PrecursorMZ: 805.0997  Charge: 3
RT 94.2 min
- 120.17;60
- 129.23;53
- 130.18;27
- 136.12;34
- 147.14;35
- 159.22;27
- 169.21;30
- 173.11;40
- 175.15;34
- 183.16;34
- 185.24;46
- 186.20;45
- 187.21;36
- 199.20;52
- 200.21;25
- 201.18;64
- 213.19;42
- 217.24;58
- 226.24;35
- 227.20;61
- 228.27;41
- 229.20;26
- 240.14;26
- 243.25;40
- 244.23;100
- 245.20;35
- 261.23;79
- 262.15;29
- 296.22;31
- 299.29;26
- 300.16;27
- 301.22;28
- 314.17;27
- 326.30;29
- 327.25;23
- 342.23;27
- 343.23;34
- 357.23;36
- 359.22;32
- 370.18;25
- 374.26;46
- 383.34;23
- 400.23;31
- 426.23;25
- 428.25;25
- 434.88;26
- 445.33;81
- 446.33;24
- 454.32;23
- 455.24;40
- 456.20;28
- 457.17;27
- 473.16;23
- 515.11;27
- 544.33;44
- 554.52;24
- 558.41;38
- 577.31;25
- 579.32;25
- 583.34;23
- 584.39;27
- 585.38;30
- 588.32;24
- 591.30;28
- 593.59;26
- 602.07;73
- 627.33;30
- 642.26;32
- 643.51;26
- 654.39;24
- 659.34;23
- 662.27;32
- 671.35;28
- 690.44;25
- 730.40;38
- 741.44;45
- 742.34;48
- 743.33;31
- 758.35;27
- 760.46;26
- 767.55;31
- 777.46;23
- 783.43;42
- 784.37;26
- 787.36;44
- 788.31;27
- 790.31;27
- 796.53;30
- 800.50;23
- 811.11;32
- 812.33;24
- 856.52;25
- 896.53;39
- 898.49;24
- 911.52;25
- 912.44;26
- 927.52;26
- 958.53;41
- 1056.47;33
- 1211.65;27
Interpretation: ISLGVK[+57.0215]QLAEDPFNNWVALNK (likely, 75%)
Labelled peaks:
mz,ion
120.17,imm(F)
147.14,y1
159.22,imm(W)
173.11,a2
183.16,b2-H2O
201.18,b2
261.23,y2
296.22,b3-H2O
314.17,b3
374.26,y3
428.25,y4-NH3
445.33,y4
446.33,y4 13C
544.33,y5
602.07,y10++
659.34,y11++
730.40,y6
767.55,y20+++
783.43,b7
784.37,b7 13C
896.53,b8
958.53,y8
1211.65,b11

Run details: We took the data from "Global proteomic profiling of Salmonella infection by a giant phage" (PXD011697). Proteins were cut into peptides with trypsin. Instrument for these spectra: Orbitrap Fusion Lumos. The fragment scans are low resolution (about ±0.5 m/z).